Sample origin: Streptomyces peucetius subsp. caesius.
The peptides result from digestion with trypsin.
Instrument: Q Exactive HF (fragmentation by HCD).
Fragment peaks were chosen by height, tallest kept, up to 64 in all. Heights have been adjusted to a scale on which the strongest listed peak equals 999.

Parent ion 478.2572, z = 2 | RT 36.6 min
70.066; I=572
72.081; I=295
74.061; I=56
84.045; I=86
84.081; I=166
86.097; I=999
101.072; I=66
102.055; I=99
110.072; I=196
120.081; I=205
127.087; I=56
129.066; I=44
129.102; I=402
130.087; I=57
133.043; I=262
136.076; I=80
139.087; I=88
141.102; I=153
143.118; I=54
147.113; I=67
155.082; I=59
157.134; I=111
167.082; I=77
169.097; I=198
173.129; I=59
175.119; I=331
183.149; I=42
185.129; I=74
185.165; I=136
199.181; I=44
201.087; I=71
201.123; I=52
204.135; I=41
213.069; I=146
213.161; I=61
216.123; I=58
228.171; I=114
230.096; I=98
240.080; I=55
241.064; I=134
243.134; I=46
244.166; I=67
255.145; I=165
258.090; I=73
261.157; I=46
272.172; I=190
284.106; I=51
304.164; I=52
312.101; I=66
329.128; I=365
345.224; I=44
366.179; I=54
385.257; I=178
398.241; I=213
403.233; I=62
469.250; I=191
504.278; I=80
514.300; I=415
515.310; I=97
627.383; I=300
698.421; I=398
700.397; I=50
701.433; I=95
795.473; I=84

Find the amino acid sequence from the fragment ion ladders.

The uncharged mass of the precursor at m/z 478.2572 (2+) is 954.500 Da.

In the y series, reading runs from the C-terminus and begins at water plus a proton (19.018):
y1 175.119: +156.101 = R
y2 272.172: +97.053 = P
y3 385.257: +113.085 = L/I
y4 514.300: +129.043 = E
y5 627.383: +113.083 = L/I
y6 698.421: +71.038 = A
y7 795.473: +97.052 = P
Delta (MH+ - last y): 160.03 = C(+57.02)

b series, read from the N-terminus, beginning at a proton (1.007):
b2 258.090: +257.083 = a gap that could be C(+57.02) + P, or E + Q
b3 329.128: +71.038 = A

Spectrum assigned to C[Carbamidomethyl]PAIEIPR (calc. 954.496 Da). The mass differences alone cannot distinguish L from I.

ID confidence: 99%
Matched peaks: 86.097 imm. L/I | 70.066 imm. P | 514.300 y4 | 698.421 y6 | 329.128 b3 | 175.119 y1 | 627.383 y5 | 133.043 a1 | 398.241 y7 2+ | 169.097 internal PA | 469.250 parent-H2O 2+ | 272.172 y2 | 385.257 y3 | 255.145 y2-NH3 | 141.102 internal PA-CO | 157.134 internal AI-CO | 102.055 imm. E | 230.096 a2 | 84.045 imm. E-H2O | 795.473 y7 | 185.129 internal AI | 258.090 b2 | 240.080 b2-H2O | 243.134 internal IE